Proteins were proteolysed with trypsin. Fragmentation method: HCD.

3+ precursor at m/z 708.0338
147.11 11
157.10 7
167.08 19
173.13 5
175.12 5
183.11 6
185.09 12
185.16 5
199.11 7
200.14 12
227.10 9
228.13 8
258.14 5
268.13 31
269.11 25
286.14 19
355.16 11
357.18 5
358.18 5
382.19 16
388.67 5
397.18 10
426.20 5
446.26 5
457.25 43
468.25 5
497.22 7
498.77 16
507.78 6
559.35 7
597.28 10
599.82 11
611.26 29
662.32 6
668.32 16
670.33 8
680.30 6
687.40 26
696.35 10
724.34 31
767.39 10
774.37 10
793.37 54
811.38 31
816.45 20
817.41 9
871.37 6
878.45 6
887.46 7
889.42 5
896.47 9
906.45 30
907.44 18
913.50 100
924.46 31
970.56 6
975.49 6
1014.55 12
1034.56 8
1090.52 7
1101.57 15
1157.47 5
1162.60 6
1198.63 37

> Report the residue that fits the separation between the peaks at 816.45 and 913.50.
Spacing 97.05 -> proline (P), residue mass 97.05.

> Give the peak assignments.
y1 147.11; internal-PS-28 157.10; internal-PS-18 167.08; internal-PS 185.09; internal-TP 199.11; internal-NI-28 200.14; internal-PE 227.10; internal-NI 228.13; internal-PST-18 268.13; b2 269.11; internal-PST 286.14; internal-PEGA 355.16; b3 382.19; b7-18(2+) 397.18; y4 446.26; y9(2+) 457.25; internal-PEGAL 468.25; b4 497.22; y10-18(2+) 498.77; y10(2+) 507.78; y5 559.35; internal-PEGALE 597.28; y12(2+) 599.82; b5 611.26; y7 687.40; a6 696.35; b6 724.34; b7-18 793.37; b7 811.38; y8 816.45; y9-17 896.47; b8-18 906.45; y9 913.50; b8 924.46; y10 1014.55; y11 1101.57; y12 1198.63

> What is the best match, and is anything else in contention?
MHLDNISLPSTPEGALEAVK (99%)

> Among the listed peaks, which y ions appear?
y1, y4, y5, y7, y8, y9, y10, y11 and y12.

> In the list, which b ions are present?
b2, b3, b4, b5, b6, b7 and b8.